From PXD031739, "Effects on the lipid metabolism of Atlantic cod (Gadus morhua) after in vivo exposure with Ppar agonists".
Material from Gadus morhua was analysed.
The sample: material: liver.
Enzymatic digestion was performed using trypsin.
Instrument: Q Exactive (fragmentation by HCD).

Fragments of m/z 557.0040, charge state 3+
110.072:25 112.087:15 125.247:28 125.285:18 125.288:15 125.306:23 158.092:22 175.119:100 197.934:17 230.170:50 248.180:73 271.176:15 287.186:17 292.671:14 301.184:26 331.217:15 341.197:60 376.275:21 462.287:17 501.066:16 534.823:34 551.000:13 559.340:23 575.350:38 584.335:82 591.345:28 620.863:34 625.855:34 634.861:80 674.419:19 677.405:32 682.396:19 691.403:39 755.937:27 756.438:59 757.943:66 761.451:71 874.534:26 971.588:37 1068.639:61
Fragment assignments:
ion	m/z
y1	175.119
y5	575.350
y6	674.419
y7	761.451
y8	874.534
y9	971.588
y10	1068.639
y10²⁺	534.823
b1	331.217
b3²⁺	301.184
b9²⁺	591.345
b10²⁺	634.861
b11²⁺	691.403
y1-NH3	158.092
y2-NH3	271.176
b3-NH3	584.335
b3-NH3²⁺	292.671
b4-NH3²⁺	341.197
b10-H2O²⁺	625.855
b11-H2O²⁺	682.396
prec-H2O³⁺	551.000
Imm-R-NH3	112.087
whole tag	230.170
Proposed peptides:
#1 (tmt)-TNRPPLSVSSLIR (confident)
Share of listed intensity explained: 64%
Bonds covered: 11 of 12
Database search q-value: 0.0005